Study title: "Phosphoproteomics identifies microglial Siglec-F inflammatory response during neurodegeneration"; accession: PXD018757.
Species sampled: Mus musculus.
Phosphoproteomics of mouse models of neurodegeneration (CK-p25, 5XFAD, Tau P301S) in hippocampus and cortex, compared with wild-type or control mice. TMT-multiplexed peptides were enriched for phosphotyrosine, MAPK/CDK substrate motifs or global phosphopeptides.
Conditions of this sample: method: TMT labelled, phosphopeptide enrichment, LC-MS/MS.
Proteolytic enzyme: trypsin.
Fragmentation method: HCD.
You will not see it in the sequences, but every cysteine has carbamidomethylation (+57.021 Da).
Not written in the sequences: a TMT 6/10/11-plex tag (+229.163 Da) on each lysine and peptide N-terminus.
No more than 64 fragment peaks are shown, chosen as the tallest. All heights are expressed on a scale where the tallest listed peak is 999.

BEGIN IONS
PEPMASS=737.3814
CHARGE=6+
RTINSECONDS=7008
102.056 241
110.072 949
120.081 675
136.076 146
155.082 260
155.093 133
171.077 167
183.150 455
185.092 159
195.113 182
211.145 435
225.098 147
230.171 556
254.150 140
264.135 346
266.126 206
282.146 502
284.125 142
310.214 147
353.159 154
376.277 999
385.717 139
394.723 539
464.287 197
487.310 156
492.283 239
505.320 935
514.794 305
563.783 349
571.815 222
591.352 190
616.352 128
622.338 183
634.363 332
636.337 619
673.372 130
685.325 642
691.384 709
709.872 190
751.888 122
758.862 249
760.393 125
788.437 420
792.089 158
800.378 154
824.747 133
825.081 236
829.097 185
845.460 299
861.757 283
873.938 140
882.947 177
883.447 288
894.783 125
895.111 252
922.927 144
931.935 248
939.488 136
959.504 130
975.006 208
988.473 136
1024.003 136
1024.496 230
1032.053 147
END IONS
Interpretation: EKS(+79.97)QDGGEFTSTGLALASHQVPPSPLVSTNGPGEEK
Certainty: 0.90
Also possible: n/a
Modifications: phosphorylation on S3
Calculated mass: 4418.2251 Da
Mass error: +4.4 ppm
Protein: Homer protein homolog 3 (Homer3, Q99JP6)
Species: Mus musculus
Precursor neutral mass: 4418.245 Da
Order not shown by the fragments: E1-D5, G6-E8, T10-G13, L16-Q20, P22-T29
Peak identities:
y1: 376.28
Imm-H: 110.07
y2: 505.32
y4: 691.38
Imm-F: 120.08
b8++: 685.33
b8-H3PO4++: 636.34
whole tag: 230.17
y5++: 394.72
int(PPS): 282.15
int(PL-CO): 183.15
int(PL): 211.15
y5: 788.44
b5++: 563.78
int(PPS-H2O): 264.14
y3: 634.36
b5-H3PO4++: 514.79
y6: 845.46
b13-H3PO4++ isotope: 883.45
b20+++: 861.76
int(GP): 155.08
b21+++ isotope: 895.11
b9++: 758.86
b13++: 931.94
Imm-E: 102.06
int(PPSPL): 492.28
b15++ isotope: 1024.50
b7-H3PO4++: 571.82
b15-H3PO4++: 975.01
int(HQ): 266.13
int(PPSPLV): 591.35
b9-H3PO4++: 709.87
int(PP): 195.11
b13-H3PO4++: 882.95
int(PS): 185.09
y2-H2O: 487.31
b10-H2O++: 800.38
int(SHQ): 353.16
int(PLV): 310.21
int(SH): 225.10
b13-H2O++: 922.93
int(PGE): 284.13
y5-H2O++: 385.72
b14++: 988.47
b15++: 1024.00
b14-H3PO4++: 939.49
y7: 959.50
y4-H2O: 673.37
y3-H2O: 616.35
b21+++: 894.78
b10-H3PO4++: 760.39